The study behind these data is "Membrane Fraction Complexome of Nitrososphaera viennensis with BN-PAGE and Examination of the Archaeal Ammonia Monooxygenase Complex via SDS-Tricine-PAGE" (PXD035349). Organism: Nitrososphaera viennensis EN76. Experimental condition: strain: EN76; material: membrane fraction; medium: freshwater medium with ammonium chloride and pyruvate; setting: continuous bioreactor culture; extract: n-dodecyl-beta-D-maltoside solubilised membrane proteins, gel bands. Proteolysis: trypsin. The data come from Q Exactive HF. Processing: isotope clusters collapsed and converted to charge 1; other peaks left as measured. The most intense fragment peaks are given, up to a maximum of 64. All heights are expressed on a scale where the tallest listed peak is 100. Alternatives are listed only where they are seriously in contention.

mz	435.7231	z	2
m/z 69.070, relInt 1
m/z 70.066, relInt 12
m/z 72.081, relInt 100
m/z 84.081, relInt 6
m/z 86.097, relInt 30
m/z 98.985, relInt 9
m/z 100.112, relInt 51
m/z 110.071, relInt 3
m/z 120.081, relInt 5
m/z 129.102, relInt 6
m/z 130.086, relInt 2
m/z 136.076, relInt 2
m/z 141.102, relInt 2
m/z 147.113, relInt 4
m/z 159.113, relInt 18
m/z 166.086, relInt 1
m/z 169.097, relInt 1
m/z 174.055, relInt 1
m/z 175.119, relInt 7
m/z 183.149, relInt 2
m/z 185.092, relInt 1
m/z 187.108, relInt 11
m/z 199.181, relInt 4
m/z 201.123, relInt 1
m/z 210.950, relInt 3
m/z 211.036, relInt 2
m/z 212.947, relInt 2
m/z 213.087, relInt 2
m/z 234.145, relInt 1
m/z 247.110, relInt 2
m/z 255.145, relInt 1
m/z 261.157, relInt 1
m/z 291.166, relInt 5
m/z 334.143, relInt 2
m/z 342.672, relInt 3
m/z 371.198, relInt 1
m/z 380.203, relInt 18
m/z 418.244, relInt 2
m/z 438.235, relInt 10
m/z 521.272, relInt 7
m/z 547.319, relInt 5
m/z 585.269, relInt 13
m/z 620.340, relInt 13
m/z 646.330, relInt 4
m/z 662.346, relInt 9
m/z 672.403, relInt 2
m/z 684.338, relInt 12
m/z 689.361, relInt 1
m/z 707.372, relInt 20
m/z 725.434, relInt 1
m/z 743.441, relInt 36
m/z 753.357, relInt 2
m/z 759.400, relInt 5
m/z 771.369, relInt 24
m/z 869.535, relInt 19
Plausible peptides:
1. VSVM(+15.99)FGSK | 0.99
Modifications: oxidation on M4 | Chemical formula: C38H63N9O12S | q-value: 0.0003 | Protein match: Large ribosomal subunit protein eL21 (rpl21e, A0A060HKS5) | Protein positions: 71-78 | Organism: Nitrososphaera viennensis | Residues whose order the peaks leave open: none
What each peak is: 72.081 = imm. V, 771.369 = y7, 707.372 = y7-CH4SO, 159.113 = a2, 620.340 = y6-CH4SO, 585.269 = y5, 684.338 = y6, 187.108 = b2, 438.235 = y4, 521.272 = y5-CH4SO, 84.081 = imm. K-NH3, 129.102 = y1-H2O, 291.166 = y3, 120.081 = imm. F, 147.113 = y1, 342.672 = y6++, 334.143 = int. SVM(+15.99), 130.086 = y1-NH3, 753.357 = y7-H2O, 247.110 = int. VM(+15.99), 234.145 = y2, 169.097 = b2-H2O